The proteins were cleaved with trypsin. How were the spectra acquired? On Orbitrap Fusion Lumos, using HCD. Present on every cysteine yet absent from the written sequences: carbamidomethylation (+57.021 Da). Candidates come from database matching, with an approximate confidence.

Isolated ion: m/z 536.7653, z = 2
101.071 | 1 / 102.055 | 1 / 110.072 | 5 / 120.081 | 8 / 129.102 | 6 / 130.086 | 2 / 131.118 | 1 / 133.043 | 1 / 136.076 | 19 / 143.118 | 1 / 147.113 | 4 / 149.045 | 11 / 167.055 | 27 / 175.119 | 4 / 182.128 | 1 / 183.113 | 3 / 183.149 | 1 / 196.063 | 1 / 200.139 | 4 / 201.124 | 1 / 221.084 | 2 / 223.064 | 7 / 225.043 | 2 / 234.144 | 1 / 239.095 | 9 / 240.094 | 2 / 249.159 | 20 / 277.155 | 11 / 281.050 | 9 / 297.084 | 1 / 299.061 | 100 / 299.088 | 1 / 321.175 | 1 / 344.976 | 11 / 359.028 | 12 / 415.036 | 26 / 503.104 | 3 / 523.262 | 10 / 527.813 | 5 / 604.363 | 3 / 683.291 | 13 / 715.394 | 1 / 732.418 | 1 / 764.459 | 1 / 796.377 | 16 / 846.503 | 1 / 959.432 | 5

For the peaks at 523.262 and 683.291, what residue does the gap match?
The spacing comes out at 160.029. That corresponds to cysteine (C) with carbamidomethylation, residue mass 160.031.

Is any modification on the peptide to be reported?
No modification to report.

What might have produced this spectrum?
IYLCGFSGR
Reliability: 99%

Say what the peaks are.
120.081 = imm. F, 133.043 = imm. C(cam), 136.076 = imm. Y, 175.119 = y1, 249.159 = a2, 277.155 = b2, 523.262 = y5, 683.291 = y6, 796.377 = y7, 959.432 = y8

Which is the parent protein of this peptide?
DNA topoisomerase 2-binding protein 1 (Topbp1, Q6ZQF0), residues 363 to 371.

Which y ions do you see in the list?
y1, y5, y6, y7 and y8.

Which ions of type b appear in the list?
b2.

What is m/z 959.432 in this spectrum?
Identity of m/z 959.432: y8 - the last 8 residues (YLCGFSGR), charge 1+.